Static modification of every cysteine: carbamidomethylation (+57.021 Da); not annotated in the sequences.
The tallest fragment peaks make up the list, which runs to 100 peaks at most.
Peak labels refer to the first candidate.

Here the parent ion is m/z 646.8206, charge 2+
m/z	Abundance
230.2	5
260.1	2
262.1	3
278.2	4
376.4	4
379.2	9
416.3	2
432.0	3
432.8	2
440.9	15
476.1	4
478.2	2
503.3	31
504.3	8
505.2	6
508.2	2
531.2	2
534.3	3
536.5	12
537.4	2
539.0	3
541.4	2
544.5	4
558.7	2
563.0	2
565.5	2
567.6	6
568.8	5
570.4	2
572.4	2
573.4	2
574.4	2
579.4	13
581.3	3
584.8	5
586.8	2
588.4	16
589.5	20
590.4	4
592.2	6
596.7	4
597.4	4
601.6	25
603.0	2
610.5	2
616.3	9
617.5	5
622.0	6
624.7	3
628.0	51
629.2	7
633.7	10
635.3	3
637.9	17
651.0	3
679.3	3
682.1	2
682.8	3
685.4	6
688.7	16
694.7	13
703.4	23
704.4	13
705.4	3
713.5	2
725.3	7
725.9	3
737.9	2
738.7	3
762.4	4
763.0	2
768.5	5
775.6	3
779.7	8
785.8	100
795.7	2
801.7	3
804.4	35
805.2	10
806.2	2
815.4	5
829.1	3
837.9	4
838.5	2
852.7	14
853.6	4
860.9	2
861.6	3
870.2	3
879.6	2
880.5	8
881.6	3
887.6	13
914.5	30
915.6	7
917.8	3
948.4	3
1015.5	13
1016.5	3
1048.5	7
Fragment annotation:
mz,ion
278.2,y2
379.2,y3
478.2,y4
704.4,y6
1048.5,y9
815.4,b7
914.5,b8
1015.5,b9
588.4,b10(2+)
260.1,y2-H2O
637.9,prec-H2O(2+)
705.4,y6 M+1
915.6,b8 M+1
1016.5,b9 M+1
Leading candidate: MISRTPEVTCV, probability 0.99
PTMs: only the fixed ones
Share of listed intensity explained: 17%
Bonds covered: 6 of 10
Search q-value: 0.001
Neutral mass: 1291.627 Da
Specificity: one end was not made by the enzyme

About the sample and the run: Sampled organism(s): Homo sapiens. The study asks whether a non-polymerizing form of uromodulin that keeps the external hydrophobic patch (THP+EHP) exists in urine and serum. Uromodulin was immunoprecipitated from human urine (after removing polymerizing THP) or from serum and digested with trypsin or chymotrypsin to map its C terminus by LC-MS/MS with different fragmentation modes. Recorded for this sample: method: Orbitrap Fusion Lumos, chymotrypsin digest, CID. The proteins had been digested by chymotrypsin. Fragmentation method: CID. The fragment scans are low resolution (about ±0.5 m/z).